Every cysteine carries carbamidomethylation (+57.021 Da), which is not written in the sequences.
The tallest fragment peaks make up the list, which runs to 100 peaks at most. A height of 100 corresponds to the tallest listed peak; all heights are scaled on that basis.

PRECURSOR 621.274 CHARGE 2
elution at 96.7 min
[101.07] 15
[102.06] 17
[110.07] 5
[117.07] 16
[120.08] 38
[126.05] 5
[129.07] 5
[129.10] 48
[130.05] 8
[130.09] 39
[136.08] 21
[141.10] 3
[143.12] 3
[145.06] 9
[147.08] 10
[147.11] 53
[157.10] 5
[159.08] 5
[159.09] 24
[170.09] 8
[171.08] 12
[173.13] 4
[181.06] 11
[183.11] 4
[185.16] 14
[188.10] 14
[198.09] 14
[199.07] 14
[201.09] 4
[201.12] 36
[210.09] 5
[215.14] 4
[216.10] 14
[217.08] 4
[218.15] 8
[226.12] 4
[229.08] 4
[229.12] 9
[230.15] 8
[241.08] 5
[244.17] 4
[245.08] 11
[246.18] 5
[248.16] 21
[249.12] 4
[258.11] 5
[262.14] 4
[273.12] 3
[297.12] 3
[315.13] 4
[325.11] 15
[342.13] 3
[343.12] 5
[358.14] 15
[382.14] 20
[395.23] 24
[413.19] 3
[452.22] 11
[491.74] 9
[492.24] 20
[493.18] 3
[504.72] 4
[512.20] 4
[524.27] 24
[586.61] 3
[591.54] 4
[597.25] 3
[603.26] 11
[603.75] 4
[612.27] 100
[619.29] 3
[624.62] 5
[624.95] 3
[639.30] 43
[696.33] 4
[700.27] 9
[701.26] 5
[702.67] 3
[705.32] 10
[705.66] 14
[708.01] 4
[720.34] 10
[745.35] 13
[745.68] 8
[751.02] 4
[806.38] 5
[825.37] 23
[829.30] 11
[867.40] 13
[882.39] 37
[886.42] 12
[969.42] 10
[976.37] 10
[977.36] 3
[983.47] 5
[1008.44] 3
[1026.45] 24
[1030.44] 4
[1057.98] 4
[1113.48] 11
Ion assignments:
147.11 → y1 +K
248.16 → y2 +T
395.23 → y3 +F
524.27 → y4 +E
639.30 → y5 +D
825.37 → y6 +W
413.19 → y6(2+)
882.39 → y7 +G
969.42 → y8 +S
1026.45 → y9 +G
1113.48 → y10 +S
216.10 → b2 +QS
273.12 → b3 +G
603.26 → b6 +SGW
129.10 → y1-H2O
130.09 → y1-NH3
230.15 → y2-H2O
1008.44 → y9-H2O
504.72 → y9-H2O(2+)
198.09 → b2-H2O
199.07 → b2-NH3
343.12 → b4-NH3
700.27 → b7-H2O
701.26 → b7-NH3
829.30 → b8-H2O
976.37 → b9-H2O
977.36 → b9-NH3
101.07 → a1
188.10 → a2
612.27 → precursor-H2O(2+)
117.07 → SG-CO internal
145.06 → SG internal
217.08 → DE-CO internal
245.08 → DE internal
249.12 → FT internal
102.06 → imm(E)
120.08 → imm(F)
159.09 → imm(W)
Possible sequences: {"QSGSGWDEFTK": "firm"}
Modifications: none; Elemental formula: C54H76N14O20; Calculated monoisotopic mass: 1240.5360 Da; Protein match: Desmoplakin (DSP, P15924); Protein positions: 175-185; Species: Homo sapiens; Residues whose order the peaks leave open: none

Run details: Species sampled: Homo sapiens. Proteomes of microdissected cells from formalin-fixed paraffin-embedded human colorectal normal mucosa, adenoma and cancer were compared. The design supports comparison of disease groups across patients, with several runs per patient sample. Sample details: material: colorectal tissue, microdissected cells (FFPE); clinical group: normal mucosa. Fragmented by HCD.